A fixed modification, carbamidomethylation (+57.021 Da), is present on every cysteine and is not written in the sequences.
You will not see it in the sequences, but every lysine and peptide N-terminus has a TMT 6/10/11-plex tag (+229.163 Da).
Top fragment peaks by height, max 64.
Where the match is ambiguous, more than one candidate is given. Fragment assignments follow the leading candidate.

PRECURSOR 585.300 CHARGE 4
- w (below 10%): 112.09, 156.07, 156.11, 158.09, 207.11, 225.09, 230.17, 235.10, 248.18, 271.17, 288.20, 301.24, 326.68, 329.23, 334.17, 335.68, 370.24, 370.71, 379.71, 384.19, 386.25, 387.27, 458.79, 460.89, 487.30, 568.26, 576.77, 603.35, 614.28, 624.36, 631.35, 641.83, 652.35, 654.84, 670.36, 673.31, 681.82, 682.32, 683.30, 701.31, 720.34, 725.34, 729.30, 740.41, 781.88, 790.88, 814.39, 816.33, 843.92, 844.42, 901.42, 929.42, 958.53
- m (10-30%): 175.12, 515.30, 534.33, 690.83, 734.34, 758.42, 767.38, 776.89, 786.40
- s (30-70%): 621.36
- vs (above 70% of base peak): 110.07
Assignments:
immonium H	110.07
immonium R-NH3	112.09
y1-NH3	158.09
y1	175.12
SF-CO internal	207.11
HS internal	225.09
intact tag	230.17
SF internal	235.10
y2-NH3	271.17
y2	288.20
a1	301.24
b4 2+	326.68
b1	329.23
SFV internal	334.17
y3-NH3	370.24
y6-H2O 2+	370.71
y6 2+	379.71
b5 2+	384.19
b2	386.25
y3	387.27
b11 3+	460.89
a3	487.30
b3	515.30
y4	534.33
b9-NH3 2+	568.26
b9 2+	576.77
y5-H2O	603.35
y5	621.36
a4	624.36
b4	652.35
b11-H2O 2+	681.82
b11-NH3 2+	682.32
b11 2+	690.83
b12-H2O 2+	725.34
b12 2+	734.34
y6-H2O	740.41
y6	758.42
b5	767.38
b13-H2O 2+	781.88
y14 2+	786.40
b13 2+	790.88
y15 2+	843.92
y15 2+ isotope	844.42
y8	958.53
First choice: VGEHN(deam)GGRDLDSLHSFVLR, 99%
PTMs: deamidation on N5 | Monoisotopic mass: 2337.2028 Da | Intensity explained: 84% | Cleavages seen: 14 of 18 | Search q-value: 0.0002 | Protein: Thioredoxin domain-containing protein 5 (Txndc5, Q91W90) | Organism: Mus musculus

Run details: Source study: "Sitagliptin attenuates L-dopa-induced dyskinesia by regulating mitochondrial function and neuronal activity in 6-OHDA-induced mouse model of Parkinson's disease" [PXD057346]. Sample: Mus musculus. The sample: run type: fraction series; material: striatum; mixed conditions: vehicle + L-dopa and sitagliptin + L-dopa; fraction: fraction 09. Protease: trypsin. Acquired on Orbitrap Exploris 240 with HCD.